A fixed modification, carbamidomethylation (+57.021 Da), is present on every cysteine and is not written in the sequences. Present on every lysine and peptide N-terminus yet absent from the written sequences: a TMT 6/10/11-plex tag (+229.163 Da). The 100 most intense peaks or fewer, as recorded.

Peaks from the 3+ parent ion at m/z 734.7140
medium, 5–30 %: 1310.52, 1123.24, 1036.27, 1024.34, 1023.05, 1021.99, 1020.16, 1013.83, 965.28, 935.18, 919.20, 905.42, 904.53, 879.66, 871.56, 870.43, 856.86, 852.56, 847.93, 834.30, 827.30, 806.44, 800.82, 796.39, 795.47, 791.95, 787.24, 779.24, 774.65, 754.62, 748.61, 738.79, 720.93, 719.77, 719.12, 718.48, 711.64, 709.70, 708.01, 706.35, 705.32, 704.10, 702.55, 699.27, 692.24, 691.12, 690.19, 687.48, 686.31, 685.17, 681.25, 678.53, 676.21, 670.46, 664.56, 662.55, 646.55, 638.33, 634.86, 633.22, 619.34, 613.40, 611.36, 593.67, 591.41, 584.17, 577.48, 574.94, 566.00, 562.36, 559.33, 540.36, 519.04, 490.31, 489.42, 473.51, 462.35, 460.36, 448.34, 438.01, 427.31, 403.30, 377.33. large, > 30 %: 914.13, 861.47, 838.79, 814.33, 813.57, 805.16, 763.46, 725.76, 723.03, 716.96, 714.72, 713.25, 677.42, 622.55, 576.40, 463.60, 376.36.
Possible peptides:
* ETVFVCASCNQTLSK (high, 99%)
PTMs: only the fixed ones | Formula: C88[13C]8H158N22[15N]2O30S2 | Calculated mass: 2201.1226 Da | Explained intensity: 29% | Bond coverage: 9 of 14 | Precursor neutral mass: 2201.120 Da | Order not shown by the fragments: E1-V3, V5-C6, C9-Q11
Fragment matches: 376.36 is y1; 377.33 is y1 M+1; 460.36 is b2 or y6 2+; 519.04 is b7 2+; 540.36 is y7 2+; 559.33 is b3; 562.36 is b8 2+; 576.40 is y3; 577.48 is y3 M+1; 584.17 is y8 2+; 619.34 is y9 2+; 677.42 is y4; 678.53 is y4 M+1; 699.27 is b10 2+ or y10 2+; 706.35 is b4; 763.46 is b11 2+; 814.33 is b12 2+; 861.47 is b13-H2O 2+; 870.43 is b13 2+; 914.13 is b14 2+; 965.28 is b6

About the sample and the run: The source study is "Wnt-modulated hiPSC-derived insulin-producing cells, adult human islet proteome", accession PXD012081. Material from Homo sapiens was analysed. Cleavage enzyme: trypsin. Tandem mass spectra were obtained on Orbitrap Fusion by means of CID fragmentation. Expect fragment mass errors of up to 0.5 m/z.